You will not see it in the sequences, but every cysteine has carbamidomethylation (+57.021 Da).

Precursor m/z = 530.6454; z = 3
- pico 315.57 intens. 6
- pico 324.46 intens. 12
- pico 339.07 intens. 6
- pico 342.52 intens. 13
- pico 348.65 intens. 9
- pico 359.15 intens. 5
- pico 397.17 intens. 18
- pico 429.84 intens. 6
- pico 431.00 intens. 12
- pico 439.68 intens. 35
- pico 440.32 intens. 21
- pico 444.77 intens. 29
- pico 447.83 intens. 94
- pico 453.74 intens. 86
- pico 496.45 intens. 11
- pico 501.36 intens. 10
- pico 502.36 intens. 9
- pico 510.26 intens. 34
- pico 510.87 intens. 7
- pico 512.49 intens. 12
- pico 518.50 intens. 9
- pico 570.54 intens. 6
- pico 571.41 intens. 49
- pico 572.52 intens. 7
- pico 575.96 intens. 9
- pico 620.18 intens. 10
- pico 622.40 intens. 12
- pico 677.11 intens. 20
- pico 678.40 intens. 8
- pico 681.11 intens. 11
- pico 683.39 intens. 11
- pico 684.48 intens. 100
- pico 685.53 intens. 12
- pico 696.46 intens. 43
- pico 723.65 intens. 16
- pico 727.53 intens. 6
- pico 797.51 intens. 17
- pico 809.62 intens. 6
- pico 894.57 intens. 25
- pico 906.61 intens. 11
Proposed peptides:
  K(+8)K(+8)YEMPIIMLTAK(+8) (99%)
PTMs: a heavy SILAC label on K1, a heavy SILAC label on K2 and a heavy SILAC label on K13 | Chemical formula: C54[13C]18H124N10[15N]6O18S2 | Calculated mass: 1588.9147 Da | Mass error: -0.2 ppm | Intensity explained: 71% | Backbone bonds with an ion: 6 of 12 | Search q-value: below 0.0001 | Species: Staphylococcus aureus | Precursor neutral mass: 1588.914 Da | Order not fixed by the main ion series: K2-M5, L10-K13
Fragment matches:
y(4): 440.32
y(5): 571.41
y(6): 684.48
y(7): 797.51
y(8): 894.57
y(8)²⁺: 447.83
y(12)²⁺: 727.53
b(5): 696.46
b(5)²⁺: 348.65
b(6)²⁺: 397.17
b(7): 906.61
b(7)²⁺: 453.74
b(8)²⁺: 510.26
b(9)²⁺: 575.96
b(5)-H2O: 678.40
b(7)-H2O²⁺: 444.77
b(8)-H2O²⁺: 501.36
y(5) iso1: 572.52
y(6) iso1: 685.53

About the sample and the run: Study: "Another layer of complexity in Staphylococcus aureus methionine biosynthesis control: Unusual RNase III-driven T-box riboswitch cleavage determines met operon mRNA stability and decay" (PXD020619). Sample source (organism): Staphylococcus aureus subsp. aureus str. Newman. Recorded for this sample: strain: Newman; material: cells; medium: chemically defined medium without methionine; treatment: methionine addition after methionine deprivation; dose: 10 mM methionine. The peptides come from proteins digested with trypsin. Fragment masses are of low resolution, good to about 0.5 m/z.